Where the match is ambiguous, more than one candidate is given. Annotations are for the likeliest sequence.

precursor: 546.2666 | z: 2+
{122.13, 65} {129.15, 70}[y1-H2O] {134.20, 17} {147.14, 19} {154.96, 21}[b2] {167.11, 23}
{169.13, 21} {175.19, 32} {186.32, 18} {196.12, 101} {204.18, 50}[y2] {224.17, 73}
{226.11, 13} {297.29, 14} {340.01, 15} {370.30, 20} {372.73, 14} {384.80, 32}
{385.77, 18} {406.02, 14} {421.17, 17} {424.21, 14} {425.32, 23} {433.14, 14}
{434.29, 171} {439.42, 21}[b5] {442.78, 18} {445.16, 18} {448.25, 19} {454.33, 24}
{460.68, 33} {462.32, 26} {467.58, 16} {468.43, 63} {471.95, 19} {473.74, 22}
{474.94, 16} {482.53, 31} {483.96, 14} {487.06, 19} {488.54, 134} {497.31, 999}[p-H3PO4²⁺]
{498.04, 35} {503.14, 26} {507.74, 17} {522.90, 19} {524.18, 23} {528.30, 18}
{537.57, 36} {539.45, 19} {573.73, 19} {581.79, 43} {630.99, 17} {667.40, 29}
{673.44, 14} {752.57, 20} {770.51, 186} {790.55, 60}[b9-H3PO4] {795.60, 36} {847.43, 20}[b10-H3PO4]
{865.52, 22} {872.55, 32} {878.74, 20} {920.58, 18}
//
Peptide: GPKGVNGT[Phospho]PGK, probability 80%; or none of these, probability 20%

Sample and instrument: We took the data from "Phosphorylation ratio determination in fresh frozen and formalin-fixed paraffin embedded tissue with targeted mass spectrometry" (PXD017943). The sample was prepared from Homo sapiens. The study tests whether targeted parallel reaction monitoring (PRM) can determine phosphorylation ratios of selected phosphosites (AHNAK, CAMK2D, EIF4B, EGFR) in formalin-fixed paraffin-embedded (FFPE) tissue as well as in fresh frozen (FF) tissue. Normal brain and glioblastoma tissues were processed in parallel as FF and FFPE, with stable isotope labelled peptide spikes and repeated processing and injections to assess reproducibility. The sample: material: formalin-fixed paraffin-embedded brain tissue; clinical group: glioblastoma multiforme. Run on Orbitrap Fusion Lumos. Fragments were measured at unit resolution, so match them within 0.5 m/z.